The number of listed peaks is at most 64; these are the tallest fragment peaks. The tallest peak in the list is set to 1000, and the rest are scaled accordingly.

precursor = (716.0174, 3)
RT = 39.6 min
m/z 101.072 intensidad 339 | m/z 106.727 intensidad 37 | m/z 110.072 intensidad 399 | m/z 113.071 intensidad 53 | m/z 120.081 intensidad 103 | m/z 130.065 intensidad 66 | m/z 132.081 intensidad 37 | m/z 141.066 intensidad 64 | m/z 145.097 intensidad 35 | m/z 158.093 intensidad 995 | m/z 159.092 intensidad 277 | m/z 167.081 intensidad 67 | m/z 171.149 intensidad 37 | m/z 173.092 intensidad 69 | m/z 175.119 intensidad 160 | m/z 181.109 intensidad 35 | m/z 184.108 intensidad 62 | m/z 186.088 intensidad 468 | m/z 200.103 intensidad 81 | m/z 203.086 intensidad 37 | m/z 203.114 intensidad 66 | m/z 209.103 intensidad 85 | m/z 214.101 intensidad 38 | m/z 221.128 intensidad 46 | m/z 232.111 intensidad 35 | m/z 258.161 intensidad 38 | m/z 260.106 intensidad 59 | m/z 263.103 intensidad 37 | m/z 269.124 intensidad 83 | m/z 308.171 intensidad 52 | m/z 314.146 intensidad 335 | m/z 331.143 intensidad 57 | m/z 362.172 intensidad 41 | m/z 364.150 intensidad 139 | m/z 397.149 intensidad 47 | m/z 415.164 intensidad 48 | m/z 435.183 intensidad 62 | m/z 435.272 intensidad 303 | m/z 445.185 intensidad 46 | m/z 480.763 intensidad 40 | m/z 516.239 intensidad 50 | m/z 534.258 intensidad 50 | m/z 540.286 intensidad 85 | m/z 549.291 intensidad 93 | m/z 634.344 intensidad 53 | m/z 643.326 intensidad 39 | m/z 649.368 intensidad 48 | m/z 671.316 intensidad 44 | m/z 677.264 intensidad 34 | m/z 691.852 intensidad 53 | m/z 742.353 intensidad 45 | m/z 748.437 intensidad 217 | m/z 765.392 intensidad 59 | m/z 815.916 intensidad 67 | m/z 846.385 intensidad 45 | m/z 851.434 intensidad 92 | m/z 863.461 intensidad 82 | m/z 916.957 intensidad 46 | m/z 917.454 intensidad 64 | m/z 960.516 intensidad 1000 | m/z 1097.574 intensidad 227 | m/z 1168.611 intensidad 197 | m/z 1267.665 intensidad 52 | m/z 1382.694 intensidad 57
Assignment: (cam)-GAQMATFDVAHPDVVDFIR, 70%
Measured neutral mass: 2145.030 Da
Peak assignments: 960.516 -> y8, 158.093 -> a2, 186.088 -> b2, 110.072 -> Imm-H, 101.072 -> Imm-Q, 314.146 -> b3, 435.272 -> y3, 1097.574 -> y9, 748.437 -> y6, 1168.611 -> y10, 175.119 -> y1, 364.150 -> internal TFD, 120.081 -> Imm-F, 549.291 -> y9++, 851.434 -> y15++, 209.103 -> internal AH, 540.286 -> y9-H2O++, 863.461 -> y7, 200.103 -> internal AQ, 173.092 -> internal AT, 815.916 -> y14++, 917.454 -> y16++ M+1, 260.106 -> internal QM, 765.392 -> y13++, 331.143 -> internal AQM, 634.344 -> y11++, 691.852 -> y12++, 308.171 -> internal VAH, 649.368 -> y5, 916.957 -> y16++, 445.185 -> b4, 362.172 -> internal FDV, 480.763 -> y8++, 203.086 -> internal MA, 263.103 -> internal FD, 145.097 -> internal AT-CO, 181.109 -> internal AH-CO, 232.111 -> internal QM-CO

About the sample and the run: Taxonomy: Methylomonas sp. Enzymatic digestion was performed using trypsin. The measurements used Q Exactive Plus as the mass spectrometer and HCD for fragmentation.